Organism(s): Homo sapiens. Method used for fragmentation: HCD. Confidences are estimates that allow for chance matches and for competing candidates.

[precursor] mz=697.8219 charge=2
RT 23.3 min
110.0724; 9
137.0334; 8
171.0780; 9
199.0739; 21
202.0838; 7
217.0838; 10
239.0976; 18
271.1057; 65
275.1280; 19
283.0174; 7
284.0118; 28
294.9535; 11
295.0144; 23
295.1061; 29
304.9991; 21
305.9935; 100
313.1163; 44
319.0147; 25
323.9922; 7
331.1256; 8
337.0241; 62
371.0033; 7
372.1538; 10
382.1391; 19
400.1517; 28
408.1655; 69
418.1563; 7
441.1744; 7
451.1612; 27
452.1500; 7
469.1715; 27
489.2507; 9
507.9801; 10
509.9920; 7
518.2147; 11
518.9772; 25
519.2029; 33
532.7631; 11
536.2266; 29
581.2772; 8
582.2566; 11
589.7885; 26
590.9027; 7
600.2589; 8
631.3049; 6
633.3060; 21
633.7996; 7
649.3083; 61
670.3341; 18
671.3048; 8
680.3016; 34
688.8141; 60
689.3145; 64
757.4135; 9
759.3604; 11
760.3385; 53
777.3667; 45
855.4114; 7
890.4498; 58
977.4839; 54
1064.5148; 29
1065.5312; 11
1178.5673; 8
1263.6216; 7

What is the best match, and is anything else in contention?
ESNSSLQLQHHD
Confidence: 0.99

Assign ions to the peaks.
y(2) 271.1057
y(3) 408.1655
y(4) 536.2266
y(5) 649.3083
y(6) 777.3667
y(7) 890.4498
y(8) 977.4839
y(8)(2+) 489.2507
y(9) 1064.5148
y(9)(2+) 532.7631
y(10) 1178.5673
y(10)(2+) 589.7885
y(11)(2+) 633.3060
b(2) 217.0838
b(3) 331.1256
b(4) 418.1563
b(11)(2+) 631.3049
y(4)-H2O 518.2147
y(4)-NH3 519.2029
y(6)-H2O 759.3604
y(6)-NH3 760.3385
y(10)-NH3(2+) 581.2772
b(2)-H2O 199.0739
b(3)-H2O 313.1163
b(4)-H2O 400.1517
b(6)-H2O 600.2589
precursor-H2O(2+) 688.8141
precursor-NH3(2+) 689.3145
int. SN 202.0838
int. HH 275.1280
immonium H 110.0724

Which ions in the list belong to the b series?
b2, b3, b4 and b11.

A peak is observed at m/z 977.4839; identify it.
m/z 977.4839 = y(8); the last 8 residues (SLQLQHHD), charge 1+.